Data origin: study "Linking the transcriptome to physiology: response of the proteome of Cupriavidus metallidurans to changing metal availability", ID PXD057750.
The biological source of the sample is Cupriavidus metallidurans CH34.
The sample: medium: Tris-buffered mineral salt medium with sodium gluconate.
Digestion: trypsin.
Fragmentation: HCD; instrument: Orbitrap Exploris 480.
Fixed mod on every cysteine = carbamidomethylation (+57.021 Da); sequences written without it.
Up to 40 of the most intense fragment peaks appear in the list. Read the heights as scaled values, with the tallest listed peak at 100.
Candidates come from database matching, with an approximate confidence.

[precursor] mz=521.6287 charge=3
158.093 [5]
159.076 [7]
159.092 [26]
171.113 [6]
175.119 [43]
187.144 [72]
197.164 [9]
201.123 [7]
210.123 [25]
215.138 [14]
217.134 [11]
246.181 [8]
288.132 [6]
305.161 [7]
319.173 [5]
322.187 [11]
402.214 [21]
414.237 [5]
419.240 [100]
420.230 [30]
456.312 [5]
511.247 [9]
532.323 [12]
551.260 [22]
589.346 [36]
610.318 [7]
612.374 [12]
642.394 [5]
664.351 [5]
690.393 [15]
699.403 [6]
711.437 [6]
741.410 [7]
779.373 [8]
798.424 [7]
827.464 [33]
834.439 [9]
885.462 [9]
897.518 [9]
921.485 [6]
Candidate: KILTWSGSTGIPFR (confident)
Molecular formula: C73H115N19O19 | Matched intensity: 66% | Backbone bonds with an ion: 8 of 13 | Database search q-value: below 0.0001 | Species: Cupriavidus metallidurans
Assignments:
mz,ion
175.119,y1
322.187,y2
419.240,y3
210.123,y3++
532.323,y4
589.346,y5
690.393,y6
834.439,y8
921.485,y9
642.394,b5
158.093,y1-NH3
305.161,y2-NH3
402.214,y3-NH3
159.076,internal-TG
171.113,internal-GI
187.144,internal-LT-CO
215.138,internal-LT
288.132,internal-TW
159.092,W immonium